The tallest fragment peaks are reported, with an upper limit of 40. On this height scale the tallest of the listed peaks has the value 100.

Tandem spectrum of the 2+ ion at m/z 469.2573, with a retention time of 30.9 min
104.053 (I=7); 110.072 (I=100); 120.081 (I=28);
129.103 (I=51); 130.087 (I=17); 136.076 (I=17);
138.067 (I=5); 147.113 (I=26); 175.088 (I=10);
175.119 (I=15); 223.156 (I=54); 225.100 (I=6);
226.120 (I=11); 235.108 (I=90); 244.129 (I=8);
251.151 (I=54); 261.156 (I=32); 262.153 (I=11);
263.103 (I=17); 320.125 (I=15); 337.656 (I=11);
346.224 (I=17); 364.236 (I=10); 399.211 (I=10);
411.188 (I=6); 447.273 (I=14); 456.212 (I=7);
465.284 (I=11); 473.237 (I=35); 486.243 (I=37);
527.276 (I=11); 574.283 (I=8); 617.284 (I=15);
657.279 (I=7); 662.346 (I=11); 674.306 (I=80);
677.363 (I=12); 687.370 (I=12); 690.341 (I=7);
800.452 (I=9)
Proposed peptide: HLLTPDNK
Certainty: confident
Modifications: none; Chemical formula: C41H68N12O13; Monoisotopic mass: 936.5029 Da; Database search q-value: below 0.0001; From protein: Aconitate hydratase, mitochondrial (A0A8R1WL36); Position in protein: 330-337; Organism: Bombyx mori
Peaks accounted for: 110.072 immonium H, 251.151 b2, 223.156 a2, 129.103 y1-H2O, 473.237 y4, 261.156 y2, 147.113 y1, 130.087 y1-NH3, 346.224 b3-H2O, 447.273 b4-H2O, 677.363 b6, 687.370 y6, 465.284 b4, 364.236 b3, 800.452 y7, 574.283 y5, 244.129 y2-NH3, 456.212 y4-NH3
Apparently also in the isolation window: DFGMSHSR, charge 2, m/z 468.70; its peaks: 175.119 y1, 262.153 y2, 263.103 b2, 320.125 b3, 399.211 y3, 486.243 y4, 617.284 y5, 674.306 y6

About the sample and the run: Source species: Bombyx mori. Sample details: material: whole animal; time: pupa, day 3 post-pupation; stage: pupa. Cleavage enzyme: trypsin. The instrument in this experiment was Orbitrap Exploris 480; ions were fragmented by HCD.